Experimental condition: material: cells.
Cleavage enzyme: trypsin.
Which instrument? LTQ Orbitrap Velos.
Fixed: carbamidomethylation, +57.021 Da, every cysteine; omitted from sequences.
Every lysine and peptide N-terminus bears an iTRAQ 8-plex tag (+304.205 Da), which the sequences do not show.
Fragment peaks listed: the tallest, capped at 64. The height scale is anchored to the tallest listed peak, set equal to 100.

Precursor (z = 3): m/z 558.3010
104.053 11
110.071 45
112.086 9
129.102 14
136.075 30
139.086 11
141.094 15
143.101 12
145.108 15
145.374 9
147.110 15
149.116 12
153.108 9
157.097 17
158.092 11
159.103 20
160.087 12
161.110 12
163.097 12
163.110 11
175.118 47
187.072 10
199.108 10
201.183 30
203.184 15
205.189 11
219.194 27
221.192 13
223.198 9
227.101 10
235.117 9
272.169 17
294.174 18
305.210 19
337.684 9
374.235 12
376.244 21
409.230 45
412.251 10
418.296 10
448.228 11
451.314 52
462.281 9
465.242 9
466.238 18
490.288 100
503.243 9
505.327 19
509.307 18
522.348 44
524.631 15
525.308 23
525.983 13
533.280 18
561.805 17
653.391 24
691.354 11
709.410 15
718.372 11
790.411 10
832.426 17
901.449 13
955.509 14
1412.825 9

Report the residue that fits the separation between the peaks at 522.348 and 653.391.
It works out to 131.043, which fits methionine (M) (residue mass 131.040).

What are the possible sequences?
- ANPMGGSTMAK: near certain, 99%

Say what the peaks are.
- M immonium, 104.053
- whole tag, 305.210
- b1, 376.244
- y1, 451.314
- b2, 490.288
- y2-NH3, 505.327
- y2, 522.348
- y3, 653.391
- b4, 718.372
- b6, 832.426
- b7-H2O, 901.449
- y7, 955.509

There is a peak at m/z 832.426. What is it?
The peak at m/z 832.426 is b6: the first 6 residues (ANPMGG), charge 1+.

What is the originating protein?
40S ribosomal protein S23 (PTTT1_LOCUS29225, A0A8J9S7H6), residues 38 to 48.

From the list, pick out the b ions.
b1, b2, b4 and b6.